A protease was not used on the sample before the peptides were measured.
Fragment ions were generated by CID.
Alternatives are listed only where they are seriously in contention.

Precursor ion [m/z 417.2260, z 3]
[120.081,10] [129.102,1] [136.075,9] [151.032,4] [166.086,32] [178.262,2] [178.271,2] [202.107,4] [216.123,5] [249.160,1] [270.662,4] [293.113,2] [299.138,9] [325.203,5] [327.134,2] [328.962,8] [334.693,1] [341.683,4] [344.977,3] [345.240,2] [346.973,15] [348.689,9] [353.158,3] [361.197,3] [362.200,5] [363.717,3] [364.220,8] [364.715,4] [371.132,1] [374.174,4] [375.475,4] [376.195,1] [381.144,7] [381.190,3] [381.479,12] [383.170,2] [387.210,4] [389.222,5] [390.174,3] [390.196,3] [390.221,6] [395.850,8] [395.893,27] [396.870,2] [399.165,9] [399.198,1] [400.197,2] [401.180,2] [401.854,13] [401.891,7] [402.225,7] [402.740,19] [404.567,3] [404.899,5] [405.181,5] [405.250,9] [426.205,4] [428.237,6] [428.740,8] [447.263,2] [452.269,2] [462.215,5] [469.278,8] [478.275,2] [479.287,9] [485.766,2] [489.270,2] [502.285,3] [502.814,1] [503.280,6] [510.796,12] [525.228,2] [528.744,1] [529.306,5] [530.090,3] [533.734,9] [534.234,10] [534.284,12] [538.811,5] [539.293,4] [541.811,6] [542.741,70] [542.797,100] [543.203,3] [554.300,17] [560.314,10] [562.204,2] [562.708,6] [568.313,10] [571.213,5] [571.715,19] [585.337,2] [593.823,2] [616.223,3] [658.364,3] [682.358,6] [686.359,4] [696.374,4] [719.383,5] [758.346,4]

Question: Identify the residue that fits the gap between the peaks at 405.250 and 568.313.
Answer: The interval measures 163.063 and matches tyrosine (Y), residue mass 163.063.

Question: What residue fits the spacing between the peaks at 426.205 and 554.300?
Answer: Peak-to-peak difference 128.095; matches lysine (K), residue mass 128.095.

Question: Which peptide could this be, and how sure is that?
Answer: {"KYLYQKIM(+15.99)F": "high, 99%"}

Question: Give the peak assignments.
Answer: 120.081 (imm. F), 136.075 (imm. Y), 166.086 (y1), 341.683 (y5(2+)), 348.689 (b5(2+)), 389.222 (internal-KIM(+15.99)), 395.893 (prec-CH4SO(3+)), 405.250 (b3), 426.205 (y3), 469.278 (b7(2+)), 534.284 (b8-NH3(2+)), 542.797 (b8(2+)), 554.300 (y4), 568.313 (b4), 682.358 (y5), 696.374 (b5)

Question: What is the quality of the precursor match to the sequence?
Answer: Expected m/z 417.2265; deviation -1.2 ppm.